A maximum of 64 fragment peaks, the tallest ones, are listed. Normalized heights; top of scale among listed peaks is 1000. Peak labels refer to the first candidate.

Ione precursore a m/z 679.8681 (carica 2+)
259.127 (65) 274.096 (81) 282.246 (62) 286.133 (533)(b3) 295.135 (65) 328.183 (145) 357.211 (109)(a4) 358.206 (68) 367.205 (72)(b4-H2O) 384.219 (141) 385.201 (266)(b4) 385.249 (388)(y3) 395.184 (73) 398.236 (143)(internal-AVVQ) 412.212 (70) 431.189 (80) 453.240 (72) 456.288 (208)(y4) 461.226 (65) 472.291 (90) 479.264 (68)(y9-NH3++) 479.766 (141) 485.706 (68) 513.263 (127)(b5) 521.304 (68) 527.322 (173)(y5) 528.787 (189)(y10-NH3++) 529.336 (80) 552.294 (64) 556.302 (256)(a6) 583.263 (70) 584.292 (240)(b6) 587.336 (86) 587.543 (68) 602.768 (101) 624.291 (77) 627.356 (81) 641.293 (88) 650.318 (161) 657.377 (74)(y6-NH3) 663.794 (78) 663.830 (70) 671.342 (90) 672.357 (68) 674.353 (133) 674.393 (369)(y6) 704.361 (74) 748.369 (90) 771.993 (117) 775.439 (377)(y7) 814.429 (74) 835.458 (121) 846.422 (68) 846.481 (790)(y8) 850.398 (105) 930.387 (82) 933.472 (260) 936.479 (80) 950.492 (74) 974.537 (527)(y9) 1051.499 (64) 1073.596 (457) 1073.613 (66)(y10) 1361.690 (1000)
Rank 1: DAVVQATFAAPLR
P(correct): 0.99
Next best: none close
Elemental formula: C61H99N17O18 | Bonds covered: 8 of 12 | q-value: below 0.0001 | Observed mass: 1357.722 Da | Order not fixed by the main ion series: D1-V3, P11-R13

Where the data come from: Protein cleavage by trypsin.